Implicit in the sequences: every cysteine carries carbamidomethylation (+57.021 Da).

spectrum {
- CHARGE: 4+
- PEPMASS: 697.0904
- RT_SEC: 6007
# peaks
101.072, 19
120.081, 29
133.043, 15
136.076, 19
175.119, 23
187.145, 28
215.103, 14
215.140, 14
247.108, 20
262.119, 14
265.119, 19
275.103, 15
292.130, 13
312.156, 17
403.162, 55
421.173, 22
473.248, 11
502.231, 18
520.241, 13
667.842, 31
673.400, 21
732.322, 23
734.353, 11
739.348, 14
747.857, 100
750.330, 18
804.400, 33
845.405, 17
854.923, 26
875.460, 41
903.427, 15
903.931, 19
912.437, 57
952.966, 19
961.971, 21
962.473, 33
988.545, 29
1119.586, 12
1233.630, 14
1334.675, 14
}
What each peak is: 175.119: y1; 673.400: y5; 875.460: y7; 988.545: y8; 1119.586: y9; 1233.630: y10; 1334.675: y11; 667.842: y11^2; 747.857: y12^2; 804.400: y13^2; 854.923: y14^2; 912.437: y15^2; 961.971: y16^2; 421.173: b3; 520.241: b4; 750.330: b6; 739.348: y12-NH3^2; 903.427: y15-H2O^2; 903.931: y15-NH3^2; 952.966: y16-H2O^2; 275.103: b2-H2O; 403.162: b3-H2O; 502.231: b4-H2O; 732.322: b6-H2O; 845.405: b7-H2O; 265.119: a2; 187.145: TI-CO internal; 215.103: VD internal; 215.140: TI internal; 292.130: YQ internal; 101.072: Q immonium; 133.043: C(cam) immonium; 136.076: Y immonium; 962.473: y16^2 iso1
Likeliest peptide: EYQVETIVDTLCTNMLSDKEQLR
Posterior probability: 99%
Elemental formula: C117H193N31O43S2 | Bond coverage: 15 of 22

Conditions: The biological material was derived from Homo sapiens. The sample: material: bladder tissue; method: LC-MS/MS, Q Exactive HF. Protease: trypsin. Ion dissociation was performed by HCD.